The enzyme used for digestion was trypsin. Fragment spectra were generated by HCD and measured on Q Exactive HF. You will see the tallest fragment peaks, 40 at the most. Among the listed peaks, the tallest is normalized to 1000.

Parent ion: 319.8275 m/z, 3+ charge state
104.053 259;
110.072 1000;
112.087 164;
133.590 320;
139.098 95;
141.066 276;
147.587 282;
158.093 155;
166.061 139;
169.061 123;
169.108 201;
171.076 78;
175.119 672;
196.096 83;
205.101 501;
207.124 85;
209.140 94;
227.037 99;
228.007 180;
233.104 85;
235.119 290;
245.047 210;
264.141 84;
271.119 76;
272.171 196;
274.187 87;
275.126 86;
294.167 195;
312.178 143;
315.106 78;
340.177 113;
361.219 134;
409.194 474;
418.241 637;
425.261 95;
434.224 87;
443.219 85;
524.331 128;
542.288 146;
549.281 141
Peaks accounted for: 175.12: y1 +R; 274.19: y2 +V; 361.22: y3 +S; 418.24: y4 +G; 549.28: y5 +M; 294.17: b2 +RH; 147.59: b2^2; 409.19: b3 +D; 205.10: b3^2; 158.09: y1-NH3; 196.10: b3-H2O^2; 104.05: immonium M; 110.07: immonium H; 112.09: immonium R-NH3
Putative peptide: RHDMGSVR
Confidence: firm
Calculated monoisotopic mass: 956.4610 Da | Bonds covered: 6 of 7 | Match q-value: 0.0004 | Order not shown by the fragments: R1-H2